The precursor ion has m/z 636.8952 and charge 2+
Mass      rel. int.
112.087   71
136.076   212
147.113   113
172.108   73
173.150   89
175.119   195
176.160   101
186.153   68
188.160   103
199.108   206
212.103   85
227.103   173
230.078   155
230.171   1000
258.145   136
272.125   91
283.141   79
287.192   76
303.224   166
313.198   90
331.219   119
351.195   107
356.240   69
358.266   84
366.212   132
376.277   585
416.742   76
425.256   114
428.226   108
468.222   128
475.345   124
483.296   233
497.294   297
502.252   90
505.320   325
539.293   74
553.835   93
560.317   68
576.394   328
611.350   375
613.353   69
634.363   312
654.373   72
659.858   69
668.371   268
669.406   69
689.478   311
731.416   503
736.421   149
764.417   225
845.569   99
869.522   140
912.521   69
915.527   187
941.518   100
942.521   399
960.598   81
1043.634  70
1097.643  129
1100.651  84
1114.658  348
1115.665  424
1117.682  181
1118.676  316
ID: VGRDGVITVK[+229.1629], 0.99
Mods: a TMT 6/10/11-plex tag on K10
Monoisotopic mass: 1271.7764 Da
Mass error: -0.5 ppm
Intensity explained: 26%
Residues the ladder does not order: V1-R3, G5-V6
Fragment ions:
mz,ion
112.087,imm. R-NH3
230.171,cleaved tag
313.198,b3
358.266,y1-H2O
376.277,y1
428.226,b4
468.222,b5-NH3
475.345,y2
576.394,y3
689.478,y4
845.569,y6
960.598,y7

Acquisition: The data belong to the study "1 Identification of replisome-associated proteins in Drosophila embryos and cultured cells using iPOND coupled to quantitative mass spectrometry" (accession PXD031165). Biological source: Drosophila melanogaster. Sample conditions: extract: iPOND streptavidin pull-down of EdU-labelled nascent chromatin; multiplexed conditions: EdU pulse and thymidine chase replicates. Enzymatic digestion was performed using trypsin. Fragmentation by HCD.